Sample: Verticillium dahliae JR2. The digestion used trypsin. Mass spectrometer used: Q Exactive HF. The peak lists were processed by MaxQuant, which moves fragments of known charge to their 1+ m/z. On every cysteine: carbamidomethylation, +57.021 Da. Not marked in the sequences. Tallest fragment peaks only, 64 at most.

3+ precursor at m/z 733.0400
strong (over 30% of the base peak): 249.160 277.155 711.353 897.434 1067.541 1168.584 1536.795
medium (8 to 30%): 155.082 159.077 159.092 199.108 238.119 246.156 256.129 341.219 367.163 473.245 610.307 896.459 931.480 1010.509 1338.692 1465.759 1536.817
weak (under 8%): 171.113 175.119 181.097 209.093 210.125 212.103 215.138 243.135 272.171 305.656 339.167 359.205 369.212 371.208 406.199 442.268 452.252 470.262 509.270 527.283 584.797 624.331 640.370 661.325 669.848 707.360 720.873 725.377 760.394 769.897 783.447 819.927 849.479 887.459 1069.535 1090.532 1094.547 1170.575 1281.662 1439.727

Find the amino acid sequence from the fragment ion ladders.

Neutral precursor mass: 2196.098 Da, from m/z 733.0400 at charge 3+.

In the y series, reading runs from the C-terminus and begins at water plus a proton (19.018):
y1 175.119: +156.101 = R
y2 272.171: +97.052 = P
y3 359.205: +87.034 = S
y4 473.245: +114.040 = N
y5 610.307: +137.062 = H
y6 711.353: +101.046 = T
y7 897.434: +186.081 = W
y8 1010.509: +113.075 = L/I
y9 1067.541: +57.032 = G
y10 1168.584: +101.043 = T
y11 1281.662: +113.078 = L/I
y12 1338.692: +57.030 = G
y13 1439.727: +101.035 = T
y14 1536.795: +97.068 = P
MH+ - last y ion: 660.31 = a gap, not read here

From the N-terminus, the b series, with one proton (1.007) as its origin:
b2 277.155: +276.148 = a gap consistent with L/I + Y
b3 406.199: +129.044 = E
b 661.325: +255.126 = a gap, not read here

These singly charged ions give only part of the sequence: [276.148 Da]E[255.126 Da]PTGLTGLWTHNSPR. Each L may be isoleucine.

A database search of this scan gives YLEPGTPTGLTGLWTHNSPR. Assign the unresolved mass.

YL accounts for the 276.148 gap (calc. 276.147).
PGT accounts for the 255.126 gap (calc. 255.122).
Whole peptide: calculated 2196.096 Da, measured 2196.098.

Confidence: near certain, 99%
Identified fragments: internal PG (155.082); internal GT (159.077); imm. W (159.092); internal GL (171.113); y1 (175.119); internal TP-H2O (181.097); internal TP (199.108); internal LT (215.138); internal PGT-H2O (238.119); internal LE (243.135); a2 (249.160); internal PGT (256.129); y2 (272.171); b2 (277.155); y5^2 (305.656); y3 (359.205); internal PTGL (369.212); b3 (406.199); internal PTGLT (470.262); y4 (473.245); internal PTGLTG (527.283); y10^2 (584.797); y5 (610.307); b6 (661.325); y12^2 (669.848); y6 (711.353); y14-NH3^2 (760.394); y17-H2O^2 (887.459); y17^2 (896.459); y7 (897.434); y8 (1010.509); y9 (1067.541); y10 (1168.584); y11 (1281.662); y12 (1338.692); y13 (1439.727); y14 (1536.795)